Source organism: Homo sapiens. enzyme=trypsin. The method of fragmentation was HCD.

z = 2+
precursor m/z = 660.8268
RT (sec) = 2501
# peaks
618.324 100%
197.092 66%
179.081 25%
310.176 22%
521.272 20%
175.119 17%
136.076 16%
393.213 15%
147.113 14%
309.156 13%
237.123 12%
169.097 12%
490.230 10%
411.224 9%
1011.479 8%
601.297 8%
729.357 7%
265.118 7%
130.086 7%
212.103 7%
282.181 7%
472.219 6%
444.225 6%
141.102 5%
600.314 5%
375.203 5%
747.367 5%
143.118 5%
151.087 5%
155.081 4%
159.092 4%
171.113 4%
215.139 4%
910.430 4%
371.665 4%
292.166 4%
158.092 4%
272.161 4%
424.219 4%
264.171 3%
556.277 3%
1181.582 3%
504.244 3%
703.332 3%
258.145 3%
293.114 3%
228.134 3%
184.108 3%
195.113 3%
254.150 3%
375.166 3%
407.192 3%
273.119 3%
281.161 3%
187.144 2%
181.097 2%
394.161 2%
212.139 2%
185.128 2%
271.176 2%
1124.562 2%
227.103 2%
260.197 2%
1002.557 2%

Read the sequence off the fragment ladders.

At charge 2+, a precursor m/z of 660.8268 gives a neutral mass of 1319.639 Da.

y series, read from the C-terminus, beginning at water plus a proton (19.018):
y1 147.113: +128.095 = K
y3 424.219: +277.106 = a gap that could be N + Y
y4 521.272: +97.053 = P
y5 618.324: +97.052 = P
y6 747.367: +129.043 = E
y7 910.430: +163.063 = Y
y9 1124.562: +214.132 = a gap that could be L/I + T
y10 1181.582: +57.020 = G
The gap from the last y ion to the whole peptide (MH+) is 139.06, which corresponds to P with the terminal +42.01

The b series is read from the N-terminus and starts from a proton (1.007):
b? 197.092: +196.085 = a gap, left open
b? 310.176: +113.084 = L/I
b? 411.224: +101.048 = T
b? 703.332: +292.108 = a gap that could be E + Y
b? 1011.479: +308.147 = a gap, left open
Interval from the last b ion to the full peptide (MH+ less H2O): 291.16 = a gap that could be K + Y

Across the two ladders, b 1011.479 to the complement of y 424.219: 114.04 = N
Across the two ladders, b 1011.479 to the complement of y 147.113: 163.06 = Y

So the match is (ac)-PGITYEPPNYK, and its mass works out to 1319.640 Da. Telling L from I takes more than these masses.

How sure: 99%
Peak identities:
130.086	y1-17
136.076	immonium Y
143.118	int(GI-28)
147.113	y1
169.097	a2
171.113	int(GI)
179.081	b2-18
184.108	int(PN-28)
187.144	int(IT-28)
195.113	int(PP)
197.092	b2
212.103	int(PN)
215.139	int(IT)
227.103	int(EP)
237.123	int(TY-28)
254.150	int(GIT-18)
265.118	int(TY)
272.161	int(GIT)
282.181	a3
292.166	b3-18
293.114	int(YE)
309.156	int(PPN)
310.176	b3
375.166	int(PNY)
393.213	b4-18
394.161	int(TYE)
407.192	y3-17
411.224	b4
424.219	y3
472.219	int(PPNY)
504.244	y4-17
521.272	y4
556.277	b5-18
601.297	y5-17
618.324	y5
703.332	b6
729.357	y6-18
747.367	y6
910.430	y7
1011.479	b9
1124.562	y9
1181.582	y10